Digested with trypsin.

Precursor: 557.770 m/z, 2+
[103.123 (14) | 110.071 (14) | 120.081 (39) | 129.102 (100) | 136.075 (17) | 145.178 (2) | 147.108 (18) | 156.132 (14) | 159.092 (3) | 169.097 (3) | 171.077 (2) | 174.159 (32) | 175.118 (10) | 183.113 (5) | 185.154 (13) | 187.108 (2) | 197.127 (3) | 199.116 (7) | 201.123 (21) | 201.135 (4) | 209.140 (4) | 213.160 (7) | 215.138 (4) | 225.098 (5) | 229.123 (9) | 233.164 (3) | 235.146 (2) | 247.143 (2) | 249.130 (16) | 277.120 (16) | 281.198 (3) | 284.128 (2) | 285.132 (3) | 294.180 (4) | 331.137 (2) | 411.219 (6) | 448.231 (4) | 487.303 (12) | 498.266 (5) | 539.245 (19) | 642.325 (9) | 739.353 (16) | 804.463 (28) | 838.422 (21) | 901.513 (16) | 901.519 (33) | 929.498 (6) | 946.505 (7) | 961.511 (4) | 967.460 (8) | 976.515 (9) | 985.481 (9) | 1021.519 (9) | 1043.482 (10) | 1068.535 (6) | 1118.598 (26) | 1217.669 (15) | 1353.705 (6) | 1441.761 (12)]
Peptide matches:
#1 FEVYQSWR (confidence 99%)
PTMs: none; Bond coverage: 6 of 7; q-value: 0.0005; Precursor neutral mass: 1113.525 Da; Order not shown by the fragments: S6-W7
Peaks accounted for:
[103.123 (14) [unknown] | 110.071 (14) [unknown] | 120.081 (39) [Imm-F] | 129.102 (100) [unknown] | 136.075 (17) [Imm-Y] | 145.178 (2) [unknown] | 147.108 (18) [unknown] | 156.132 (14) [unknown] | 159.092 (3) [Imm-W] | 169.097 (3) [unknown] | 171.077 (2) [unknown] | 174.159 (32) [unknown] | 175.118 (10) [y1] | 183.113 (5) [unknown] | 185.154 (13) [unknown] | 187.108 (2) [unknown] | 197.127 (3) [unknown] | 199.116 (7) [unknown] | 201.123 (21) [unknown] | 201.135 (4) [unknown] | 209.140 (4) [unknown] | 213.160 (7) [unknown] | 215.138 (4) [unknown] | 225.098 (5) [unknown] | 229.123 (9) [unknown] | 233.164 (3) [unknown] | 235.146 (2) [unknown] | 247.143 (2) [unknown] | 249.130 (16) [unknown] | 277.120 (16) [b2] | 281.198 (3) [unknown] | 284.128 (2) [unknown] | 285.132 (3) [unknown] | 294.180 (4) [unknown] | 331.137 (2) [unknown] | 411.219 (6) [unknown] | 448.231 (4) [y3] | 487.303 (12) [unknown] | 498.266 (5) [unknown] | 539.245 (19) [b4] | 642.325 (9) [unknown] | 739.353 (16) [y5] | 804.463 (28) [unknown] | 838.422 (21) [y6] | 901.513 (16) [unknown] | 901.519 (33) [unknown] | 929.498 (6) [unknown] | 946.505 (7) [unknown] | 961.511 (4) [unknown] | 967.460 (8) [y7] | 976.515 (9) [unknown] | 985.481 (9) [unknown] | 1021.519 (9) [unknown] | 1043.482 (10) [unknown] | 1068.535 (6) [unknown] | 1118.598 (26) [unknown] | 1217.669 (15) [unknown] | 1353.705 (6) [unknown] | 1441.761 (12) [unknown]]